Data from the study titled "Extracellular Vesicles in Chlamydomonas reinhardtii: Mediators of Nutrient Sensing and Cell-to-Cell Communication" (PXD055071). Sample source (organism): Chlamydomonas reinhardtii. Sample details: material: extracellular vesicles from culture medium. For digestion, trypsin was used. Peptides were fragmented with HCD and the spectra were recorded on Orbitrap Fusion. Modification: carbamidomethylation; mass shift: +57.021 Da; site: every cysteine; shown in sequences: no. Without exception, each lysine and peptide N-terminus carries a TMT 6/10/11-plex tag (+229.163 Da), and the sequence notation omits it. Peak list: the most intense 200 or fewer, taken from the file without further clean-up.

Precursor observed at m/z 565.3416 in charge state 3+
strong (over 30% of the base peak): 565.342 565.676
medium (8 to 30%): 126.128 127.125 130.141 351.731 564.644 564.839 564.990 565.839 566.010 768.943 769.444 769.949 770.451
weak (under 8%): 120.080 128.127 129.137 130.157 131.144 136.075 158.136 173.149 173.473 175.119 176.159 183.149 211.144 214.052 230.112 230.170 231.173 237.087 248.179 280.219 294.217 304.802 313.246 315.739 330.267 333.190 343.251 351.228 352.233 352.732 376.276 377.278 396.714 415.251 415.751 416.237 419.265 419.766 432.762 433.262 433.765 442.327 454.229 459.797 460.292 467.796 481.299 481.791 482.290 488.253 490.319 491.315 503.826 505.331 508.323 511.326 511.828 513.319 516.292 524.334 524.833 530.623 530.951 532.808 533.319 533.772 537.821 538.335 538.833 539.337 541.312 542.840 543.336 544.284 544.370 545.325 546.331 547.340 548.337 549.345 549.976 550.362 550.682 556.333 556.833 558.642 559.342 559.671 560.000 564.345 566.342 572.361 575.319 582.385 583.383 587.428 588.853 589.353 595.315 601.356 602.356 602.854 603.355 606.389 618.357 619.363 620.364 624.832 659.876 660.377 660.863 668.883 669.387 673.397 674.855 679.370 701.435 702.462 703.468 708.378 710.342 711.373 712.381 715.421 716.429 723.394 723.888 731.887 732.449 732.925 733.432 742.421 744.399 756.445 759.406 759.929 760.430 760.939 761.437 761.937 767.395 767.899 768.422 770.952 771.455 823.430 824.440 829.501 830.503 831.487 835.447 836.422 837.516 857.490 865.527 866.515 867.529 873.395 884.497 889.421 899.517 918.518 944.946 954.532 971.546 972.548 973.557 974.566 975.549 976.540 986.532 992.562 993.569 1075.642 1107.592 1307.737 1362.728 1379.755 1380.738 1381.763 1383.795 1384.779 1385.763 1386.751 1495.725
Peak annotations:
376.276,y1
490.319,y2
619.363,y3
732.449,y4
829.501,y5
415.251,y5^2
992.562,y6
1107.592,y7
587.428,b1
294.217,b1^2
702.462,b2
351.731,b2^2
865.527,b3
433.262,b3^2
481.791,b4^2
538.335,b5^2
602.854,b6^2
659.876,b7^2
601.356,y3-H2O
715.421,y4-NH3
837.516,a3
559.342,precursor-H2O^3
559.671,precursor-NH3^3
565.342,precursor^3
183.149,int. PI-CO
211.144,int. PI
454.229,int. PIEN
136.075,imm(Y)
230.170,whole tag
126.128,tag reporter
127.125,tag reporter
128.127,tag reporter
129.137,tag reporter
130.141,tag reporter
131.144,tag reporter
231.173,whole tag iso1
352.233,b2^2 iso1
352.732,b2^2 iso2
377.278,y1 iso1
415.751,y5^2 iso1
433.765,b3^2 iso1
482.290,b4^2 iso1
538.833,b5^2 iso1
539.337,b5^2 iso2
560.000,precursor-NH3^3 iso1
565.676,precursor^3 iso1
566.010,precursor^3 iso2
566.342,precursor^3 iso3
603.355,b6^2 iso1
620.364,y3 iso1
660.377,b7^2 iso1
703.468,b2 iso1
830.503,y5 iso1
993.569,y6 iso1
Call: KDYPIENK (almost certain)
Elemental formula: C69[13C]12H131N14[15N]3O21
Calculated mass: 1693.0019 Da
Precursor mass error: +0.6 ppm
Bonds covered: 7 of 7
Protein: CRAL-TRIO domain-containing protein (CHLRE_12g527050v5, A0A2K3D4I8)
Position in protein: 19-26
Taxon: Chlamydomonas reinhardtii
Observed mass: 1693.003 Da
Order taken from the database: none